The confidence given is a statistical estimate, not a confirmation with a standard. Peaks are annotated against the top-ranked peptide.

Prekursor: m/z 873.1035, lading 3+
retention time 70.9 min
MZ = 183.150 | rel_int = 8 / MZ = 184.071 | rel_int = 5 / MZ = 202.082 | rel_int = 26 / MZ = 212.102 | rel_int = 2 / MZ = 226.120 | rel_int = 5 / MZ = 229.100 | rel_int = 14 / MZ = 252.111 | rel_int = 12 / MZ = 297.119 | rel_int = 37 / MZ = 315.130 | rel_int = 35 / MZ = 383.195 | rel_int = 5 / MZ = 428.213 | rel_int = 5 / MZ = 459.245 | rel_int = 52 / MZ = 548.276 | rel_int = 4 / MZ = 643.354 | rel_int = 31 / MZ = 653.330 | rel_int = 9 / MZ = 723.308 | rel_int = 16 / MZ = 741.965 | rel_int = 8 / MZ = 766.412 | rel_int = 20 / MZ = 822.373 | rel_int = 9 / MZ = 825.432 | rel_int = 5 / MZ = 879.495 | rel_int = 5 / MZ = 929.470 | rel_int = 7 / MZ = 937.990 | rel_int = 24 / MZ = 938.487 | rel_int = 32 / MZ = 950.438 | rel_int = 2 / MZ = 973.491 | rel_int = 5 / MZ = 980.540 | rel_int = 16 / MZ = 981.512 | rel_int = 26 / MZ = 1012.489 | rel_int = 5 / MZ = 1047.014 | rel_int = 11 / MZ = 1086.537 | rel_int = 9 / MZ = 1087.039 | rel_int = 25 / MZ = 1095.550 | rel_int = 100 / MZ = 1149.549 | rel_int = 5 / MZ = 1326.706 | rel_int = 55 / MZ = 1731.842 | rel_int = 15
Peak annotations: y(3) +HFR = 459.245, y(13)²⁺ = 825.432, y(15)²⁺ +PQ = 937.990, y(16)²⁺ +S = 981.512, y(17)²⁺ +M = 1047.014, y(18)²⁺ +P = 1095.550, b(3) +[Acetyl]-ASN = 315.130, b(4) +L = 428.213, y(8)-NH3 = 1012.489, y(9)-NH3 = 1149.549, y(15)-NH3²⁺ = 929.470, y(18)-H2O²⁺ = 1086.537, y(18)-NH3²⁺ = 1087.039, b(3)-H2O = 297.119, b(8)-H2O = 822.373, b(9)-H2O = 950.438, internal-SN-H2O = 184.071, internal-SN = 202.082, internal-PQ = 226.120, internal-PM = 229.100, y(15)²⁺ isotope = 938.487
Putative IDs:
- [Acetyl]-ASNLPMSPQLEQIHGEIRDHFR	90%
Mods: acetylation on the N-terminus; Mass error: +0.8 ppm; Intensity explained: 67%; Backbone bonds with an ion: 7 of 21; Observed mass: 2616.289 Da; Order not fixed by the main ion series: A1-N3, P8-Q9, L10-D19, H20-R22

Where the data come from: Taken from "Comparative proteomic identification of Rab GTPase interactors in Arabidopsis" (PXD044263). The sample derives from Arabidopsis thaliana. Recorded for this sample: strain: Col-0; material: roots; treatment: naphthyl acetic acid; dose: 5 µM; time: 3 days after treatment (17 days growth); medium: 0.3x Murashige and Skoog, 1% sucrose, liquid; extract: anti-GFP co-immunoprecipitation of crosslinked microsomes. Proteins were subjected to digestion with trypsin. MS/MS acquired on Q Exactive.